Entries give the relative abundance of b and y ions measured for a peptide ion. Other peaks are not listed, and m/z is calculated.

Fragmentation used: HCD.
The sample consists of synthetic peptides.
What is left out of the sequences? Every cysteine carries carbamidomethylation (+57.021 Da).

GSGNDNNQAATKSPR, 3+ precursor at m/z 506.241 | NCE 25
145.061	21	b(2)
244.153	2	y(4)++
272.172	4	y(2)
294.677	4	y(5)++
316.125	3	b(4)
330.195	9	y(6)++
359.204	8	y(3)
365.714	9	y(7)++
429.743	7	y(8)++
431.152	4	b(5)
486.765	29	y(9)++
543.786	41	y(10)++
588.346	6	y(5)
601.300	59	y(11)++
658.321	33	y(12)++
686.832	100	y(13)++
730.421	4	y(7)

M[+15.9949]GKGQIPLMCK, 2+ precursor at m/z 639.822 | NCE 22
147.113	7	y(1)
205.064	3	b(2)
307.143	20	y(2)
333.159	11	b(3)
438.184	10	y(3)
486.754	4	b(9)++
518.239	8	b(5)
537.794	16	y(9)++
566.769	8	b(10)++
631.323	100	b(6)
648.321	58	y(5)
761.405	7	y(6)
841.460	6	b(8)
946.485	26	y(8)
972.501	15	b(9)
1132.531	7	b(10)

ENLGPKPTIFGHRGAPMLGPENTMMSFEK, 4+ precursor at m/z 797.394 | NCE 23
147.113	9	y(1)
244.093	4	b(2)
276.155	4	y(2)
423.224	7	y(3)
510.256	16	y(4)
511.251	3	b(5)
525.951	10	b(15)+++
558.302	13	b(16)+++
601.982	12	b(17)+++
607.265	75	y(10)++
635.776	29	y(11)++
639.677	5	b(18)+++
641.296	18	y(5)
658.684	21	b(19)+++
691.035	2	b(20)+++
692.318	6	y(12)++
724.394	5	b(13)++
734.049	15	b(21)+++
772.064	11	b(22)+++
772.337	25	y(6)
788.423	31	b(15)++
805.746	25	b(23)+++
836.950	3	b(16)++
837.446	4	b(8)
873.384	20	y(7)
893.106	3	b(25)+++
902.470	70	b(17)++
944.133	2	y(26)+++
959.012	79	b(18)++
987.427	20	y(8)
987.523	100	b(19)++
1045.484	3	y(19)++
1100.570	11	b(21)++
1116.470	7	y(9)
1157.592	3	b(22)++
1213.523	20	y(10)
1270.544	15	y(11)

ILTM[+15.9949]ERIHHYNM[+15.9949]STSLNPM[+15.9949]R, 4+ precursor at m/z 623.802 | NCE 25
210.107	19	y(3)++
227.175	19	b(2)
267.129	18	y(4)++
323.671	10	y(5)++
367.187	10	y(6)++
419.207	100	y(3)
524.587	24	b(12)+++
533.250	97	y(4)
553.597	14	b(13)+++
587.280	36	b(14)+++
646.334	22	y(5)
673.297	13	y(11)++
692.000	29	b(17)+++
712.859	12	b(11)++
733.366	52	y(6)
756.010	54	y(18)+++
786.377	16	b(12)++
793.705	24	y(19)+++
829.893	15	b(13)++
921.446	10	y(8)
923.932	57	b(15)++
980.474	21	b(16)++
1010.545	9	b(8)

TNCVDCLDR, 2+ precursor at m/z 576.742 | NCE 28
175.119	11	y(1)
216.098	34	b(2)
290.146	11	y(2)
376.129	19	b(3)
403.230	8	y(3)
469.197	19	y(7)++
475.197	3	b(4)
526.218	8	y(8)++
563.261	27	y(4)
590.224	2	b(5)
678.288	100	y(5)
777.356	56	y(6)
937.387	86	y(7)
1051.430	4	y(8)

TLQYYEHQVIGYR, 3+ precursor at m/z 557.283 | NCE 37
175.119	44	y(1)
215.139	38	b(2)
254.648	1	y(4)++
338.182	8	y(2)
343.198	6	b(3)
395.204	71	y(3)
436.741	55	y(7)++
501.262	10	y(8)++
506.261	3	b(4)
508.288	78	y(4)
582.793	19	y(9)++
607.356	91	y(5)
664.325	20	y(10)++
728.354	3	y(11)++
735.415	100	y(6)
872.474	76	y(7)
1001.516	43	y(8)
1164.580	35	y(9)
1327.643	5	y(10)

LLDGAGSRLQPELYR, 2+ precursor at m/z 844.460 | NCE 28
175.119	14	y(1)
227.175	2	b(2)
338.182	1	y(2)
342.202	1	b(3)
451.266	12	y(3)
619.330	1	b(12)++
673.862	100	y(12)++
677.362	10	y(5)
731.376	4	y(13)++
770.416	3	b(8)
805.420	3	y(6)
883.500	1	b(9)
918.504	4	y(7)
1011.558	8	b(10)
1237.654	6	b(12)
1350.738	1	b(13)
1513.801	2	b(14)

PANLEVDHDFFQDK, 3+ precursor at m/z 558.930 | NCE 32
147.113	45	y(1)
169.097	86	b(2)
262.140	57	y(2)
283.140	60	b(3)
390.198	19	y(3)
396.224	18	b(4)
438.714	8	b(8)++
468.714	49	y(7)++
496.228	42	b(9)++
525.267	22	b(5)
526.228	18	y(8)++
537.267	32	y(4)
569.762	13	b(10)++
575.762	31	y(9)++
624.335	4	b(6)
640.283	32	y(10)++
643.296	5	b(11)++
684.335	45	y(5)
696.825	52	y(11)++
739.362	17	b(7)
753.847	72	y(12)++
764.839	2	b(13)++
789.365	100	y(13)++
799.362	57	y(6)
876.421	2	b(8)
936.421	26	y(7)
1051.448	34	y(8)
1138.516	4	b(10)
1150.516	26	y(9)
1279.559	19	y(10)
1285.585	4	b(11)
1392.643	3	y(11)

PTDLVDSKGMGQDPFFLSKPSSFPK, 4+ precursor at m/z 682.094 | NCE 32
147.113	28	y(1)
199.108	30	b(2)
244.166	100	y(2)
314.135	41	b(3)
331.679	5	y(6)++
427.219	24	b(4)
457.235	4	b(9)++
495.785	6	y(9)++
526.287	17	b(5)
565.298	5	y(5)
569.319	13	y(10)++
615.295	6	b(12)++
641.314	19	b(6)
662.351	58	y(6)
672.809	20	b(13)++
691.379	27	y(12)++
695.687	11	y(19)+++
790.446	18	y(7)
841.433	14	y(15)++
843.089	10	y(23)+++
876.772	8	y(24)+++
877.478	38	y(8)
935.464	15	y(17)++
990.562	15	y(9)
1137.630	10	y(10)

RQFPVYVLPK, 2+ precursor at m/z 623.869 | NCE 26
147.113	3	y(1)
244.166	96	y(2)
357.250	11	y(3)
396.214	9	b(6)++
432.235	1	b(3)
445.748	13	b(7)++
456.318	1	y(4)
502.290	2	b(8)++
619.381	1	y(5)
628.357	7	b(5)
791.420	17	b(6)
815.503	1	y(7)
890.488	33	b(7)
1003.572	100	b(8)
1090.630	1	y(9)

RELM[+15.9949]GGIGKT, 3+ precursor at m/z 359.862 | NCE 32
120.066	14	y(1)
248.160	9	y(2)
273.639	11	b(4)++
286.151	45	b(2)
305.182	20	y(3)
399.235	100	b(3)
418.266	4	y(4)
475.287	2	y(5)
532.309	9	y(6)
546.270	1	b(4)
603.292	2	b(5)
660.313	5	b(6)

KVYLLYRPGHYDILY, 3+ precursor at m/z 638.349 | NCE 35
182.081	100	y(1)
228.171	16	b(2)
295.165	34	y(2)
391.234	9	b(3)
408.249	1	y(3)
468.787	3	b(7)++
504.318	8	b(4)
545.824	2	b(9)++
614.353	14	b(10)++
617.402	7	b(5)
695.885	4	b(11)++
753.399	81	b(12)++
780.465	2	b(6)
809.941	17	b(13)++
843.438	1	y(13)++
866.483	3	b(14)++
936.567	6	b(7)
977.473	1	y(8)
1133.574	1	y(9)
1227.700	1	b(10)